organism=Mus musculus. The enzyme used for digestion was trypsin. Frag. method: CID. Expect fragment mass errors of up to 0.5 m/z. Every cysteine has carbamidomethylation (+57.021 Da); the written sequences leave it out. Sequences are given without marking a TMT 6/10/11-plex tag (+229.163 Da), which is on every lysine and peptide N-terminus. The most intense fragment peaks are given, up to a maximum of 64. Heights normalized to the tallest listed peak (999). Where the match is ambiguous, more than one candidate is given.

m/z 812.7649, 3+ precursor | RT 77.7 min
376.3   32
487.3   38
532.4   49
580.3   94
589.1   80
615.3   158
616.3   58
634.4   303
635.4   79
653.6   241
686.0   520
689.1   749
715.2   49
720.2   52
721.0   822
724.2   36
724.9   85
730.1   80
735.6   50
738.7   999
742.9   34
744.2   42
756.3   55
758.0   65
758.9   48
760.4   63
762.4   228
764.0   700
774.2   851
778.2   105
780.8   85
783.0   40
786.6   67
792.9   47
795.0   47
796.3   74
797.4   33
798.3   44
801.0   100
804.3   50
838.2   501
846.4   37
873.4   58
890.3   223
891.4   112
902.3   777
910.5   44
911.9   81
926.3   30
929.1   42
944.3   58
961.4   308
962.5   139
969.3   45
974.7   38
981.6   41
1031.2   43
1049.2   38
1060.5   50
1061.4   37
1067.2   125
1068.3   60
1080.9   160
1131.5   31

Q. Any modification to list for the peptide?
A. None.

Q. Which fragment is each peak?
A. 580.3 [b3]; 589.1 [b8²⁺]; 634.4 [y3]; 635.4 [y3+i]; 653.6 [b9²⁺]; 689.1 [b10²⁺]; 721.0 [b15³⁺]; 738.7 [b11²⁺]; 762.4 [y4]; 764.0 [b16³⁺]; 774.2 [b12²⁺]; 838.2 [b13²⁺]; 873.4 [y5-NH3]; 902.3 [b14²⁺]; 929.1 [y14²⁺]; 961.4 [y6]; 962.5 [y6+i]; 1080.9 [b15²⁺]

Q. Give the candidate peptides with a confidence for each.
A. NHVPEQELEAVAQQKEE (confidence 99%)

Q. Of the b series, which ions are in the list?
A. b3, b8, b9, b10, b11, b12, b13, b14, b15 and b16.

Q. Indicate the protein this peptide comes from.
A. Constitutive coactivator of PPAR-gamma-like protein 2 (Fam120c, Q8C3F2), residues 1075 to 1091.

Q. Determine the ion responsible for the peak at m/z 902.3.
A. m/z 902.3, ion b14²⁺, the first 14 residues (NHVPEQELEAVAQQ), charge 2+.

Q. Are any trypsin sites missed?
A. 1 missed, following K15.